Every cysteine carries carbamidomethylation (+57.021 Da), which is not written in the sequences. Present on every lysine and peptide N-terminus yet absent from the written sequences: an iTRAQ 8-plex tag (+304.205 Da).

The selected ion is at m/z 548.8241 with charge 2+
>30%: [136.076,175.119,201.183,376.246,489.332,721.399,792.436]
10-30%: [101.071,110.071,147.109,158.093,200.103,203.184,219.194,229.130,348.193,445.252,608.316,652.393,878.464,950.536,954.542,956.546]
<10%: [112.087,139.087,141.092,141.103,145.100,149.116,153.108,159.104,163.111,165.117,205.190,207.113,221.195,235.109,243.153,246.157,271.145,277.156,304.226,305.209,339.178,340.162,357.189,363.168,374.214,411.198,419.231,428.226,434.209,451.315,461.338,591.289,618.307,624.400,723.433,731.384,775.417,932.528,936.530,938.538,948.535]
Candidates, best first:
* ALYAQAR, 99%
Modified residues: only the fixed ones; Monoisotopic mass: 1095.6343 Da; Backbone bonds with an ion: 6 of 6; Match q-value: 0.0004; Measured neutral mass: 1095.634 Da; Order not fixed by the main ion series: none
Annotation: Imm-Q = 101.071 | Imm-R-NH3 = 112.087 | Imm-Y = 136.076 | y1-NH3 = 158.093 | y1 = 175.119 | y2-NH3 = 229.130 | y2 = 246.157 | LYA internal = 348.193 | y3-NH3 = 357.189 | YAQ internal = 363.168 | y3 = 374.214 | b1 = 376.246 | y4-NH3 = 428.226 | y4 = 445.252 | a2 = 461.338 | b2 = 489.332 | y5-NH3 = 591.289 | y5 = 608.316 | a3 = 624.400 | b3 = 652.393 | y6 = 721.399 | b4 = 723.433

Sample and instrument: Sample source (organism): Capra hircus. The digest was prepared with trypsin. Instrument used: Q Exactive HF.